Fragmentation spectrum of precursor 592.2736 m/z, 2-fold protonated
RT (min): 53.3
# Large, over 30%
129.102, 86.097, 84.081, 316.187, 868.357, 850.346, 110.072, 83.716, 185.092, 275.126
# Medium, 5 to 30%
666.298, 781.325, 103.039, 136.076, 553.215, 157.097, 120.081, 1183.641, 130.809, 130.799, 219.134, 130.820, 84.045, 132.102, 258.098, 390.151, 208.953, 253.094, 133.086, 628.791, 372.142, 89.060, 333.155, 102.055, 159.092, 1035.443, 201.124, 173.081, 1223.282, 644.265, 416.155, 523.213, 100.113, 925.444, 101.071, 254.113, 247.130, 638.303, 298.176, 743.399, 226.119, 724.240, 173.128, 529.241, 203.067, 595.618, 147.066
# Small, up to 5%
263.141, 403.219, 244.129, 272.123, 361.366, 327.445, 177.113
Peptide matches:
1. HHDYIDSPSL [almost certain, 99%]
Elemental formula: C52H74N14O18
Theoretical neutral mass: 1182.5306 Da
Error: +1.8 ppm
Cleavages seen: 8 of 9
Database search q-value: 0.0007
From protein: Interferon-induced protein 44 (IFI44, Q8TCB0)
Residues: 291-300
Protein's organism: Homo sapiens
Order not shown by the fragments: none
Ions assigned: 86.097 = imm. L/I, 110.072 = imm. H, 132.102 = y1, 136.076 = imm. Y, 157.097 = internal SP-CO, 185.092 = internal SP, 201.124 = y2-H2O, 203.067 = internal DS, 219.134 = y2, 247.130 = a2, 253.094 = internal HD, 254.113 = internal SPS-H2O, 272.123 = internal SPS, 275.126 = b2, 298.176 = y3-H2O, 316.187 = y3, 372.142 = b3-H2O, 390.151 = b3, 403.219 = y4, 416.155 = internal HDY, 529.241 = internal HDYI, 553.215 = b4, 638.303 = a5, 666.298 = b5, 781.325 = b6, 850.346 = b7-H2O, 868.357 = b7

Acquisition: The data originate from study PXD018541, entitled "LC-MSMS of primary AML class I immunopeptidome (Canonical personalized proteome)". Species: Homo sapiens. Conditions of this sample: material: leukemic blasts; clinical group: acute myeloid leukemia; extract: MHC class I peptides. Protease digestion: not performed. Mass spectrometer used: Q Exactive HF.